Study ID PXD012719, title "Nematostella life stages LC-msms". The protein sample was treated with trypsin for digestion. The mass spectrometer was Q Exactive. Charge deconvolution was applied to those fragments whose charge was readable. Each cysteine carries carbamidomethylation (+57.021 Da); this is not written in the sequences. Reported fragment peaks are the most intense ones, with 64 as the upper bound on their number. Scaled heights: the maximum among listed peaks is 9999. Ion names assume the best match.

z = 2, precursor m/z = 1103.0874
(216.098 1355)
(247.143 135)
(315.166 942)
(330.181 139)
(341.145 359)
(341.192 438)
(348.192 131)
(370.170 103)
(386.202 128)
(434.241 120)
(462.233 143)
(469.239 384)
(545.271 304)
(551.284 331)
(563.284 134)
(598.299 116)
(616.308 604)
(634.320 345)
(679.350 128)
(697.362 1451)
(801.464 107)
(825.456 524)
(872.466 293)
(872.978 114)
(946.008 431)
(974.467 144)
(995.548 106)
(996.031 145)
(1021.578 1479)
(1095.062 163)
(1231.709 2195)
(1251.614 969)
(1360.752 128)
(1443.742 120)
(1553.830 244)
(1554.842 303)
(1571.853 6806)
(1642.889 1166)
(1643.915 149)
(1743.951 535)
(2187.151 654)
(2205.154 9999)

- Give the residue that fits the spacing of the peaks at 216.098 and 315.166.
  The distance between the peaks is 99.068, which fits the residue mass of valine (V), 99.068.

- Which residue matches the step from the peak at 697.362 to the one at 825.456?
  Subtraction gives 128.094, which matches the residue mass of lysine (K) (128.095).

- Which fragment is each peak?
  341.192 y3 +HGK, 697.362 y7, 825.456 y8 +K, 1021.578 y10 +PV, 1231.709 y12 +PL, 1360.752 y13 +E, 1571.853 y15 +PN, 1642.889 y16 +A, 1743.951 y17 +T, 872.466 y17^2, 946.008 y18^2 +F, 995.548 y19^2 +V, 216.098 b2 +SQ, 315.166 b3 +V, 462.233 b4 +F, 563.284 b5 +T, 634.320 b6 +A, 679.350 y7-18, 1553.830 y15-18, 545.271 b5-18, 616.308 b6-18, 434.241 a4, 2205.154 parent, 247.143 VF internal, 330.181 VFT-18 internal, 341.145 PNE internal, 348.192 VFT internal, 551.284 PNEPL internal, 1554.842 y15-18 13C

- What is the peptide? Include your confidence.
  * SQVFTAPNEPLPVKPSTAHGK | 99%

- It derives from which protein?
  Microtubule-associated protein Jupiter (NEMVEDRAFT_v1g246076, A7SLR0), residues 126 to 146.